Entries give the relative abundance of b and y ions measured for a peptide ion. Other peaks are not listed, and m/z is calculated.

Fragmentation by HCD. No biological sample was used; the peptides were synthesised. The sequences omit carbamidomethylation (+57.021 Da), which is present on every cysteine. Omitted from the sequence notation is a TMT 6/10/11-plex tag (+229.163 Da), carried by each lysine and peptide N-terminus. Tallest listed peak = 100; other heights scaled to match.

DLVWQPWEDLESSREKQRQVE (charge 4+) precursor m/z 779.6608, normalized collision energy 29
345.1971 ... 9.1 <b1>
458.2812 ... 22.7 <b2>
492.6091 ... 4.5 <y10^3>
557.3496 ... 100.0 <b3>
573.3275 ... 13.6 <y7^2>
738.4100 ... 4.5 <y10^2>
743.4290 ... 50.0 <b4>
749.0519 ... 36.4 <y16^3>
859.4733 ... 9.1 <y12^2>
871.4875 ... 31.8 <b5>
916.9868 ... 13.6 <y13^2>
981.5081 ... 13.6 <y14^2>
1074.5477 ... 9.1 <y15^2>
1123.0742 ... 40.9 <y16^2>

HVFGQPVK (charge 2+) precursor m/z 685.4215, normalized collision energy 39
367.2291 ... 100.0 <b1>
376.2757 ... 49.0 <y1>
466.2975 ... 50.0 <b2>
475.3441 ... 5.0 <y2>
572.3969 ... 100.0 <y3>
613.3660 ... 25.0 <b3>
670.3874 ... 12.0 <b4>
757.4769 ... 26.0 <y5>
798.4460 ... 40.0 <b5>
904.5453 ... 40.0 <y6>
994.5671 ... 7.0 <b7>
1003.6138 ... 26.0 <y7>

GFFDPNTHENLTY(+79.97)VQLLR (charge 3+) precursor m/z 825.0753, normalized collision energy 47
175.1190 ... 30.0 <y1>
287.1917 ... 18.0 <b1>
288.2030 ... 8.0 <y2>
401.2871 ... 5.0 <y3>
434.2601 ... 31.0 <b2>
581.3285 ... 18.0 <b3>
637.8038 ... 2.0 <b9^2>
694.8253 ... 1.0 <b10^2>
696.3555 ... 100.0 <b4>
793.4082 ... 3.0 <b5>
871.4437 ... 2.0 <y6>
907.4511 ... 10.0 <b6>
972.4914 ... 3.0 <y7>
1008.4988 ... 3.0 <b7>
1085.5754 ... 2.0 <y8>
1199.6184 ... 2.0 <y9>

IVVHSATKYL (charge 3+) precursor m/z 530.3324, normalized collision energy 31
132.1019 ... 1.0 <y1>
295.1652 ... 7.0 <y2>
339.7286 ... 74.0 <b4^2>
343.2543 ... 5.0 <b1>
383.2447 ... 59.0 <b5^2>
418.7632 ... 19.0 <b6^2>
442.3227 ... 19.0 <b2>
456.2736 ... 2.0 <y6^2>
469.2870 ... 12.0 <b7^2>
524.8030 ... 13.0 <y7^2>
541.3911 ... 100.0 <b3>
647.9160 ... 6.0 <b8^2>
652.4232 ... 22.0 <y3>
678.4500 ... 10.0 <b4>
753.4708 ... 39.0 <y4>
765.4821 ... 1.0 <b5>
824.5079 ... 33.0 <y5>
911.5400 ... 43.0 <y6>

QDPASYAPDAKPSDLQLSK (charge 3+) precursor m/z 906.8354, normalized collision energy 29
358.2288 ... 20.0 <b1>
376.2757 ... 20.0 <y1>
463.3078 ... 20.0 <y2>
473.2557 ... 100.0 <b2>
576.3918 ... 10.0 <y3>
704.4504 ... 10.0 <y4>
728.3776 ... 5.0 <b5>
772.9742 ... 65.0 <y10^2>
801.9301 ... 45.0 <b11^2>
817.5345 ... 30.0 <y5>
879.0141 ... 25.0 <y12^2>
891.4410 ... 10.0 <b6>
914.5327 ... 10.0 <y13^2>
951.4859 ... 30.0 <b14^2>
962.4781 ... 20.0 <b7>
1039.5803 ... 5.0 <y15^2>
1072.0573 ... 5.0 <b16^2>
1116.6462 ... 55.0 <y8>
1123.6252 ... 70.0 <y17^2>
1174.5577 ... 35.0 <b9>
1181.1388 ... 10.0 <y18^2>

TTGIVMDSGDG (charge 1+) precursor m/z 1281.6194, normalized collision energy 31
331.2179 ... 24.0 <b1>
432.2656 ... 20.0 <b2>
489.2870 ... 53.0 <b3>
581.1872 ... 2.0 <y6>
602.3711 ... 100.0 <b4>
701.4395 ... 76.0 <b5>
832.4800 ... 22.0 <b6>
947.5070 ... 68.0 <b7>
1034.5389 ... 9.0 <b8>
1091.5604 ... 4.0 <b9>
1206.5874 ... 17.0 <b10>

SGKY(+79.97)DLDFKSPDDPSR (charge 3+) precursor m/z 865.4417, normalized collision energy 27
175.1190 ... 4.0 <y1>
317.2022 ... 1.0 <b1>
359.2037 ... 100.0 <y3>
474.2307 ... 19.0 <y4>
545.2728 ... 5.0 <b5^2>
565.8038 ... 1.0 <y8^2>
639.3380 ... 26.0 <y9^2>
659.3282 ... 5.0 <b7^2>
686.3104 ... 3.0 <y6>
696.8515 ... 1.0 <y10^2>
753.3935 ... 15.0 <y11^2>
773.3424 ... 2.0 <y7>
911.4914 ... 2.0 <b9^2>
955.0074 ... 2.0 <b10^2>
1061.0472 ... 13.0 <b12^2>
1089.5382 ... 5.0 <b5>
1118.5608 ... 43.0 <b13^2>
1317.6492 ... 5.0 <b7>

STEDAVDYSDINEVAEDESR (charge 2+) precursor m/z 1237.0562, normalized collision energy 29
175.1190 ... 9.0 <y1>
262.1510 ... 25.0 <y2>
317.2022 ... 11.0 <b1>
391.1936 ... 40.0 <y3>
418.2499 ... 8.0 <b2>
506.2205 ... 14.0 <y4>
547.2925 ... 17.0 <b3>
635.2631 ... 8.0 <y5>
662.3195 ... 98.0 <b4>
706.3002 ... 18.0 <y6>
733.3566 ... 27.0 <b5>
805.3687 ... 19.0 <y7>
832.4250 ... 40.0 <b6>
934.4113 ... 5.0 <y8>
947.4519 ... 100.0 <b7>
1048.4541 ... 13.0 <y9>
1110.5153 ... 19.0 <b8>
1161.5382 ... 65.0 <y10>
1197.5472 ... 9.0 <b9>
1276.5652 ... 7.0 <y11>
1312.5742 ... 53.0 <b10>
1363.5972 ... 16.0 <y12>
1425.6583 ... 9.0 <b11>
1526.6605 ... 68.0 <y13>
1539.7012 ... 7.0 <b12>
1641.6875 ... 27.0 <y14>
1668.7438 ... 11.0 <b13>
1740.7559 ... 10.0 <y15>
1767.8123 ... 10.0 <b14>
1811.7930 ... 41.0 <y16>
1838.8494 ... 5.0 <b15>
1926.8199 ... 6.0 <y17>